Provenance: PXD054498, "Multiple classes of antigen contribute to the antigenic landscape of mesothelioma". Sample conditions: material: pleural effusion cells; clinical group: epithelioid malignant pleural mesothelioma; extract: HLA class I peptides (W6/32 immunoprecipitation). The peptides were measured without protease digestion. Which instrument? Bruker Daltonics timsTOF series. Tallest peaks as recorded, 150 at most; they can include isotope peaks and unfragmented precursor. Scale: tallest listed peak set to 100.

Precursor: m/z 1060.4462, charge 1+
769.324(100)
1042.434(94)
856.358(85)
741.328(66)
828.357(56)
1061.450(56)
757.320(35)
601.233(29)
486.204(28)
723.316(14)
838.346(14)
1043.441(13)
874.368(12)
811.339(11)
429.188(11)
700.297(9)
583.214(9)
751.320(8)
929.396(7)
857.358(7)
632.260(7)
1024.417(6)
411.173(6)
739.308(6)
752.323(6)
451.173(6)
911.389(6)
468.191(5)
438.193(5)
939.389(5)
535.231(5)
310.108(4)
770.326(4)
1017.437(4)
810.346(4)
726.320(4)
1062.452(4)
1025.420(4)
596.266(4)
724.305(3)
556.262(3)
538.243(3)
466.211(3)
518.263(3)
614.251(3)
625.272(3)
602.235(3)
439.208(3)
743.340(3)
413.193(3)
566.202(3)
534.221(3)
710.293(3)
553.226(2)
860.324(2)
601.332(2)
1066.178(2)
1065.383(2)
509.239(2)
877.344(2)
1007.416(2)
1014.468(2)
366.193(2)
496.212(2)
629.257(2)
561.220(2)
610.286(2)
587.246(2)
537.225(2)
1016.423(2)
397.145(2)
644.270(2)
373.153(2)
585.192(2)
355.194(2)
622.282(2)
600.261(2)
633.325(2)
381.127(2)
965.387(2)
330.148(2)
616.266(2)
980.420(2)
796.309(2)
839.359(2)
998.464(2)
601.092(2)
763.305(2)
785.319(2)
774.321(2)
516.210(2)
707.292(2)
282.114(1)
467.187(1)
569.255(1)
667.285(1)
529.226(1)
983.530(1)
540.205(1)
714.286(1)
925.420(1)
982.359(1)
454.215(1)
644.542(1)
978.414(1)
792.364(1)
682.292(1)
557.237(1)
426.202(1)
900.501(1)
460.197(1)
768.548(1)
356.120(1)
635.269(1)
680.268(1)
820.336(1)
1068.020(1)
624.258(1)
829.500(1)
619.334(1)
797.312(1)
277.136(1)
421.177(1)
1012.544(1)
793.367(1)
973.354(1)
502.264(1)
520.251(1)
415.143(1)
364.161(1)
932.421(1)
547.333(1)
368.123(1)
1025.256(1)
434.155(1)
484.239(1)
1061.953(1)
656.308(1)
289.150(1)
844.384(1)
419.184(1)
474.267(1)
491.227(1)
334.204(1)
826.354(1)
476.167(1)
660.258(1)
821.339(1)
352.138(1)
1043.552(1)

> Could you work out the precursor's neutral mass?
First m/z − 1.00728, then × 1: 1059.439 Da.

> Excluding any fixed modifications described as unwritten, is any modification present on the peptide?
Nope.

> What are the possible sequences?
MTAGVDGHSW
Confidence in the match: near certain

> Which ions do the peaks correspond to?
mz,ion
769.324,b8
1042.434,precursor-H2O
856.358,b9
741.328,a8
828.357,y8
757.320,y7
601.233,y5
486.204,y4
838.346,b9-H2O
1043.441,precursor-H2O isotope
429.188,y3
700.297,y6
583.214,y5-H2O
751.320,b8-H2O
929.396,y9
857.358,b9 isotope
632.260,b7
411.173,y3-H2O
739.308,y7-H2O
752.323,b8-H2O isotope
911.389,y9-H2O
468.191,y4-H2O
310.108,DGH internal
770.326,b8 isotope
810.346,y8-H2O
614.251,b7-H2O
602.235,y5 isotope
397.145,DGHS internal
839.359,b9-H2O isotope
282.114,GHS internal
682.292,y6-H2O
557.237,b6-H2O

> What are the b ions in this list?
b7, b8 and b9.

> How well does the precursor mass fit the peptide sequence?
The computed m/z is 1060.4517; the error is therefore -5.1 ppm.

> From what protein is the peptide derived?
Nuclear pore complex protein Nup155 (NUP155, O75694), residues 450 to 459.